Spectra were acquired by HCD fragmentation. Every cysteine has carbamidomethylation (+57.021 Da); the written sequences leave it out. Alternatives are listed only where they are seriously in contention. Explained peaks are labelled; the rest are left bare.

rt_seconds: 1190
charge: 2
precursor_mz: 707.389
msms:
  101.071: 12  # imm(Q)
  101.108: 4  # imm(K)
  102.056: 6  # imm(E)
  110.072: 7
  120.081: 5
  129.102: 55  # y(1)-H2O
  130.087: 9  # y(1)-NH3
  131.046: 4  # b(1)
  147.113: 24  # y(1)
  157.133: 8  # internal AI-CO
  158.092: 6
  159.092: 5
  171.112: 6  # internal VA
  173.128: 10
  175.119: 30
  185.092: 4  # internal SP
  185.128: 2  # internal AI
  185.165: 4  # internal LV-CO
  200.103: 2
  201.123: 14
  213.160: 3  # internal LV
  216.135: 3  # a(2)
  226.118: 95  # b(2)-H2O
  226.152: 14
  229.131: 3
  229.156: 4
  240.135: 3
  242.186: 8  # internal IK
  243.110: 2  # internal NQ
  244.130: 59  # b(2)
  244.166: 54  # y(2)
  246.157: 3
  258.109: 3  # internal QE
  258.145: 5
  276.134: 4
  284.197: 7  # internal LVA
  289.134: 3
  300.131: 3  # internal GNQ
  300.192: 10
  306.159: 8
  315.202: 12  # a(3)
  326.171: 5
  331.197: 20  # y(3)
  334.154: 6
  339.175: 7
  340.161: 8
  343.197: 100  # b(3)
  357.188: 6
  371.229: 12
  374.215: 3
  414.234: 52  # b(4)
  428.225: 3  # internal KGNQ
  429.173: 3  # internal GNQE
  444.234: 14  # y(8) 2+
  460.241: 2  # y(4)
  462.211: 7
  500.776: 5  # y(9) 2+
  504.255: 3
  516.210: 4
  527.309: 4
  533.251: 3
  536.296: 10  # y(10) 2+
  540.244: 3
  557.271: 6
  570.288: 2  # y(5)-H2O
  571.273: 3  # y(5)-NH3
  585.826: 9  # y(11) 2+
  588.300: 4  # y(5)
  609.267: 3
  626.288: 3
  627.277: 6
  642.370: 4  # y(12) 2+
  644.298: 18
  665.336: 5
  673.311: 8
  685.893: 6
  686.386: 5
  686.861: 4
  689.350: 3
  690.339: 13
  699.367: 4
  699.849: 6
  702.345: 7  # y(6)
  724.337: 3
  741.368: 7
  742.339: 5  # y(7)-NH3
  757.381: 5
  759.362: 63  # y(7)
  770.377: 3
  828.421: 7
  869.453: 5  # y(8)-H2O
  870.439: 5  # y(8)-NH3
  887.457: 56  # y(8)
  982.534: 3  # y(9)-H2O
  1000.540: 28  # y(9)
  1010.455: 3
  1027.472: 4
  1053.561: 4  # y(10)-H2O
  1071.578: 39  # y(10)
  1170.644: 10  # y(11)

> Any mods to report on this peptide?
Yes. Modification list: carbamylation on the N-terminus.

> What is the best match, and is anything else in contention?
{"[+43.0058]-SLVAIKGNQESPK": "confident"}

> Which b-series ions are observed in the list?
b1, b2, b3 and b4.

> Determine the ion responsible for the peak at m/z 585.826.
That peak, m/z 585.826, is y(11) 2+: the last 11 residues (VAIKGNQESPK), charge 2+.

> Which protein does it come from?
Fibronectin (FN1, P02751), residues 1065 to 1077.

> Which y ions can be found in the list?
y1, y2, y3, y4, y5, y6, y7, y8, y9, y10, y11 and y12.